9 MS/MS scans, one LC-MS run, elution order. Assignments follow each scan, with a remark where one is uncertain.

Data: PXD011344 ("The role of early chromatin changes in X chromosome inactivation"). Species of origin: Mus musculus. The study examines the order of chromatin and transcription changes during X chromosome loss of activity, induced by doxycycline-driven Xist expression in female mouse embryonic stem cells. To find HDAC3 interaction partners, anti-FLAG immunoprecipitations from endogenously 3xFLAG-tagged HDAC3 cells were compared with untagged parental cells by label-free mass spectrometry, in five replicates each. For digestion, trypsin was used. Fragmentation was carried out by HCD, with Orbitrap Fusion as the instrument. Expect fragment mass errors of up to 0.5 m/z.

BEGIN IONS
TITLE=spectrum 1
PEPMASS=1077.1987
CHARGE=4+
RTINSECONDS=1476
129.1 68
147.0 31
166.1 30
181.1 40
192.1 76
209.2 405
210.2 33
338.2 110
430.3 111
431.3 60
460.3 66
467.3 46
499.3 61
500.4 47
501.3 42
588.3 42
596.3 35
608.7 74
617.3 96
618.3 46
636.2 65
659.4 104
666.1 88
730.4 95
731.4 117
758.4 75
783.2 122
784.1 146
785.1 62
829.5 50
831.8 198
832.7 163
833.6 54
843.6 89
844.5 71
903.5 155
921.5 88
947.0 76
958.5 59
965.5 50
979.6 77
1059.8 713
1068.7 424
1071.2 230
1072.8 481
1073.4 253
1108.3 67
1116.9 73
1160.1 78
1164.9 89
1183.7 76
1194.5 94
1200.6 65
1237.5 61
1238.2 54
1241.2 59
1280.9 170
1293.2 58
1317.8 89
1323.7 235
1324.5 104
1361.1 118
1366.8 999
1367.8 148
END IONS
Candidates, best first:
* AHEEEEEEEEENRDEEEGEATTEEDDKEEAVASAPSVK at M+1 | 80%
Matched peaks:
147.0: y1
430.3: y4
588.3: y6
659.4: y7
758.4: y8
829.5: y9
958.5: y10
666.1: y13^2+
1108.3: y30^3+
1194.5: y32^3+
1323.7: y35^3+
209.2: b2
338.2: b3
467.3: b4
596.3: b5
1164.9: b19^2+
1200.6: b20^2+
129.1: y1-18
965.5: b8-18
181.1: a2
1072.8: p-18^4+

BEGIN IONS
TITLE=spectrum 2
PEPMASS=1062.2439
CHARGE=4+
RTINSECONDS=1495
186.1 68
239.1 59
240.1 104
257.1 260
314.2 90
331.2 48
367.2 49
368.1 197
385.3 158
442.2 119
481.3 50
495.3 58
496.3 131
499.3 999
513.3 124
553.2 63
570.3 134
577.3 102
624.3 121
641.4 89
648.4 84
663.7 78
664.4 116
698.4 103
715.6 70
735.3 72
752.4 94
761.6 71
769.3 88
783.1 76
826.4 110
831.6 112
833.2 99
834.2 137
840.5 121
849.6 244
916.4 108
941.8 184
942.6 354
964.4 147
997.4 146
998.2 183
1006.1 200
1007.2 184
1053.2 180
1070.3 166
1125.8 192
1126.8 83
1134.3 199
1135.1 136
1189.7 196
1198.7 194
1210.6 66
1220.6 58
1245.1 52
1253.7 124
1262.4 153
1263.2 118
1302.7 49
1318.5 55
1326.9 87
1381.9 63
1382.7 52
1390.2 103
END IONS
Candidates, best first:
* GQQQQQQQQQQQQQQQQQQGQGPLSHTYYMAGGTSQK at M+1 | 75%
Matched peaks:
577.3: y6
648.4: y7
942.6: y9
849.6: y16^2+
941.8: y18^2+
1006.1: y19^2+
1070.3: y20^2+
1134.3: y21^2+
1262.4: y23^2+
1390.2: y25^2+
186.1: b2
314.2: b3
442.2: b4
570.3: b5
698.4: b6
826.4: b7
257.1: y2-18

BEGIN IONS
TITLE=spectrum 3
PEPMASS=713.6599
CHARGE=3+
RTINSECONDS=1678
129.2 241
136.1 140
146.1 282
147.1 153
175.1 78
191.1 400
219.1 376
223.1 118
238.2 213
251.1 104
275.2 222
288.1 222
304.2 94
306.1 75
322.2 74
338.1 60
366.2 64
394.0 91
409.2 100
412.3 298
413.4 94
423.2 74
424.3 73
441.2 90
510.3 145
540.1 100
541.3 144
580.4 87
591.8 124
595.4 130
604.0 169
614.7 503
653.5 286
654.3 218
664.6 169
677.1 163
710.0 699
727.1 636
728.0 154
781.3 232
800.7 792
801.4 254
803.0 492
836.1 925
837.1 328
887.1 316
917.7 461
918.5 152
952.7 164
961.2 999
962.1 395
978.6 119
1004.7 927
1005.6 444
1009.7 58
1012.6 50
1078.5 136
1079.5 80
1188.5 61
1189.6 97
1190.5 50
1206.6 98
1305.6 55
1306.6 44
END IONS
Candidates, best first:
* MSSYAFFVQTC(+47.98)REEHKK | 85%
Matched peaks:
275.2: y2
412.3: y3
541.3: y4
1078.5: y8
1206.6: y9
604.0: y9^2+
1305.6: y10
653.5: y10^2+
727.1: y11^2+
800.7: y12^2+
836.1: y13^2+
917.7: y14^2+
961.2: y15^2+
1004.7: y16^2+
219.1: b2
306.1: b3
129.2: y1-18
1188.5: y9-18
1189.6: y9-17
288.1: b3-18
191.1: a2
441.2: a4
540.1: b5 or y8^2+
136.1: imm Y
413.4: y3 isotope
1079.5: y8 isotope
1190.5: y9-17 isotope
1306.6: y10 isotope

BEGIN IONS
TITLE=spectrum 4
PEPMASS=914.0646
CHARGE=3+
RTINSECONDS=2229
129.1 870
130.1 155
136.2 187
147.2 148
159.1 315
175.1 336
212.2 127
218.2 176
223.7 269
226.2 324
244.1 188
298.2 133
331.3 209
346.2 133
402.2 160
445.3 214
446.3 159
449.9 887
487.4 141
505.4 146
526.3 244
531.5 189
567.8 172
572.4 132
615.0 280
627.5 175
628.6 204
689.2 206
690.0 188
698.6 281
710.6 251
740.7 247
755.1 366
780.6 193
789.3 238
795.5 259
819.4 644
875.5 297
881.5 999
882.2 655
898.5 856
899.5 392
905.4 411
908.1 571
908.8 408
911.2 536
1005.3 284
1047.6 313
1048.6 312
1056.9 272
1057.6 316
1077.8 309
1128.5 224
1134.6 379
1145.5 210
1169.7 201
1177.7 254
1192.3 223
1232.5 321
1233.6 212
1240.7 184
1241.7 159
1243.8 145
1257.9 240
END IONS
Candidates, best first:
* KMYEDKPLSSESLSES(+79.97)DCGEVQAK | 70%
* KMYEDKPLSSESLS(+79.97)ESDCGEVQAK | 5%
The fragments leave the site open.
Matched peaks for the first candidate:
147.2: y1
218.2: y2
346.2: y3
445.3: y4
1145.5: y10
1232.5: y11
212.2: b3^2+
795.5: b6
698.6: b12^2+
755.1: b13^2+
129.1: y1-18
1128.5: y10-17
1134.6: y11-98
567.8: y11-98^2+
819.4: y16-98^2+
1192.3: y22-98^2+
1257.9: y23-98^2+
875.5: b7-17
881.5: p-98^3+
908.1: p-18^3+
136.2: imm Y
1233.6: y11 isotope

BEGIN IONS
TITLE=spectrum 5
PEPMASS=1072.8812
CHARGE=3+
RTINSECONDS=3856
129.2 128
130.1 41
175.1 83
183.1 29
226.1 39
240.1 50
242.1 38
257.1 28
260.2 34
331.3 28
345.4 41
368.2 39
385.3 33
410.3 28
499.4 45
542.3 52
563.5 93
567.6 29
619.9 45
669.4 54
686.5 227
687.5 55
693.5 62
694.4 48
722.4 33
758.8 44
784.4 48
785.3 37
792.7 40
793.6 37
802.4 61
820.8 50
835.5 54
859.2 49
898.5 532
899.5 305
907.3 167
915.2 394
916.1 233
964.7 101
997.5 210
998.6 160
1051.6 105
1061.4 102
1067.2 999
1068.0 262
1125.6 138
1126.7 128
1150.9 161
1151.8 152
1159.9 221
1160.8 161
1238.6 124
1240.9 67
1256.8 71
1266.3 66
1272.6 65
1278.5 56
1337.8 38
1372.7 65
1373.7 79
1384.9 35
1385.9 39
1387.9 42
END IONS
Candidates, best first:
* Q(+0.98)QSTGSDRLSQTPESLDFLKVPDQGVAGVR | 40%
* QQ(+0.98)STGSDRLSQTPESLDFLKVPDQGVAGVR | 25%
* QQSTGSDRLSQTPESLDFLKVPDQGVAGVR at M+1 | 20%
Matched peaks for the first candidate:
175.1: y1
331.3: y3
686.5: y7
898.5: y9
997.5: y10
499.4: y10^2+
1125.6: y11
563.5: y11^2+
1238.6: y12
619.9: y12^2+
1385.9: y13
693.5: y13^2+
915.2: y17^2+
1256.8: y23^2+
1061.4: b10
802.4: b15^2+
859.2: b16^2+
1159.9: b21^2+
1266.3: b23^2+
257.1: y2-17
385.3: y4-17
669.4: y7-17
784.4: y8-17
240.1: b2-18
1272.6: b12-18
907.3: b17-18^2+ or y17-17^2+
1067.2: p-18^3+
687.5: y7 isotope
899.5: y9 isotope
998.6: y10 isotope

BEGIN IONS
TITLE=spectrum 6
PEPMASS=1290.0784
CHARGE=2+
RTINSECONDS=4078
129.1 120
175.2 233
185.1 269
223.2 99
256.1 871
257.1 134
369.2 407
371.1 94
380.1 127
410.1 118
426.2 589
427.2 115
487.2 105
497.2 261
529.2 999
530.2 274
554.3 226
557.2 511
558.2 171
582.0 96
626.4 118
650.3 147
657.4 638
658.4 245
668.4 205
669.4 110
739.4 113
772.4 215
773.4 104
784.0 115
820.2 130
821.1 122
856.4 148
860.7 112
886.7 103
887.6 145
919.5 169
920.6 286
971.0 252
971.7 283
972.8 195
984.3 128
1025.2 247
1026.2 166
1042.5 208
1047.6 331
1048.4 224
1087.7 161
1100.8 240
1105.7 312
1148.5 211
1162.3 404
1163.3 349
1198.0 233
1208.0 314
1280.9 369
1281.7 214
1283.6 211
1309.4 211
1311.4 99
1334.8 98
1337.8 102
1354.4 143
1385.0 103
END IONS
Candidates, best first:
* (+43.01)-AAALGAGGGAGAGDDDFDQFDKPGAER | 50%
Matched peaks:
175.2: y1
529.2: y5
657.4: y6
772.4: y7
919.5: y8
1047.6: y9
856.4: y15^2+
920.6: y17^2+
984.3: y19^2+
1105.7: y23^2+
1162.3: y24^2+
257.1: b3
427.2: b5
669.4: b9
1280.9: p-18^2+
530.2: y5 isotope
658.4: y6 isotope
773.4: y7 isotope
1048.4: y9 isotope

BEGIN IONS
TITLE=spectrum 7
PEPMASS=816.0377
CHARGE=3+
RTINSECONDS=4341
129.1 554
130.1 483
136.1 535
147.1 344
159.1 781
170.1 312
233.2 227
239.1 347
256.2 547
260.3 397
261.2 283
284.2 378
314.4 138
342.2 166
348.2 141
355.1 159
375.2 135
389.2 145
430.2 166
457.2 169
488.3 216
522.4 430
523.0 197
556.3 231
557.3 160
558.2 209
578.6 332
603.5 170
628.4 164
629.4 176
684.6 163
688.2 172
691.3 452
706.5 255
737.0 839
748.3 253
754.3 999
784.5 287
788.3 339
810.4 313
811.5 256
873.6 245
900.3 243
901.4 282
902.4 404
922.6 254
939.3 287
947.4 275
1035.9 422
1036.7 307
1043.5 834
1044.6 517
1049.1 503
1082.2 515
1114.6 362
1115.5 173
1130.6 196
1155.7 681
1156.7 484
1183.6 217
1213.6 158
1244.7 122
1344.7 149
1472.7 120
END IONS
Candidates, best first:
* WPPEDDVC(+31.99)KTEAPEDVDLDLK | 50%
Matched peaks:
147.1: y1
260.3: y2
375.2: y3
488.3: y4
603.5: y5
1043.5: y9
522.4: y9^2+
1114.6: y10
558.2: y10^2+
1344.7: y12
1472.7: y13
737.0: y13^2+
1082.2: y19^2+
1130.6: y20^2+
754.3: y20^3+
284.2: b2
922.6: b16^2+
129.1: y1-18
256.2: a2
810.4: p-18^3+
159.1: imm W
1044.6: y9 isotope
1115.5: y10 isotope

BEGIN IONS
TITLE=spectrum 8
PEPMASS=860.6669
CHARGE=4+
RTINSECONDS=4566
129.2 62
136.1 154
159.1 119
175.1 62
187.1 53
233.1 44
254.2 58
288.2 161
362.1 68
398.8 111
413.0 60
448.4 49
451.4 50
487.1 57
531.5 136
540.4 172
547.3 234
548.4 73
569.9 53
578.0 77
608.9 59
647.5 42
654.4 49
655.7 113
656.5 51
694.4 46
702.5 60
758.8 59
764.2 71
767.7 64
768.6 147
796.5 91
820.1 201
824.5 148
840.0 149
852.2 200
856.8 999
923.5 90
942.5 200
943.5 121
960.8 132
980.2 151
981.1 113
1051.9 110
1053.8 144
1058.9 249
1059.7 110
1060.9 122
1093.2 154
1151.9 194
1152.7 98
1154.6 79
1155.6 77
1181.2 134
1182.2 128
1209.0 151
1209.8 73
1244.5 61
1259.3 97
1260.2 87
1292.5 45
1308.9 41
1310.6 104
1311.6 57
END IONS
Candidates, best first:
* YPIEHGIITNWDDME(-18.01)KIWHHTFYNELR | 65%
* YPIEHGIITNWD(-18.01)DMEKIWHHTFYNELR | 10%
* YPIEHGIITNWDD(-18.01)MEKIWHHTFYNELR | 10%
The fragments leave the site open.
Matched peaks for the first candidate:
175.1: y1
288.2: y2
531.5: y4
694.4: y5
942.5: y7
540.4: y8^2+
608.9: y9^2+
1058.9: y16^2+
1151.9: y17^2+
1209.0: y18^2+
1259.3: y19^2+
840.0: y19^3+
980.2: y23^3+
1060.9: y25^3+
1093.2: y26^3+
923.5: b8
569.9: b10^2+
1181.2: b19^2+
1051.9: b25^3+
824.5: y6-17
233.1: a2
136.1: imm Y
159.1: imm W

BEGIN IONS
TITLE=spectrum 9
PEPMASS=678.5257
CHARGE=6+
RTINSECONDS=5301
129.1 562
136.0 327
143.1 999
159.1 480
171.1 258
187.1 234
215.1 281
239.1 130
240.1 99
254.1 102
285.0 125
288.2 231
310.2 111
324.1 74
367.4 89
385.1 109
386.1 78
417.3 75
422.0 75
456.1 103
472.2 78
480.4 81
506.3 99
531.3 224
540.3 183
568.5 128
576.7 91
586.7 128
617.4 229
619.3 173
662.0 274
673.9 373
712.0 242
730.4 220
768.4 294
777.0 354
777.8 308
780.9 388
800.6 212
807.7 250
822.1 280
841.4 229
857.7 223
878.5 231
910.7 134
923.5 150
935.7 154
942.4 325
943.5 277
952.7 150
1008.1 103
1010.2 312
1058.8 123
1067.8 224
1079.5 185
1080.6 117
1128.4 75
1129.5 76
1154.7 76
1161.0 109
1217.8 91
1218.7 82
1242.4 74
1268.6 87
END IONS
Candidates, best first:
* GILTLKYPIEHGIITNWDDIEKIWHHTFYNELR at M+1 | 90%
Matched peaks:
288.2: y2
417.3: y3
531.3: y4
841.4: y6
942.4: y7
472.2: y7^2+
1079.5: y8
540.3: y8^2+
1058.8: y16^2+
171.1: b2
385.1: b4
662.0: b12^2+
480.4: b5-18
143.1: a2
136.0: imm Y
159.1: imm W
1080.6: y8 isotope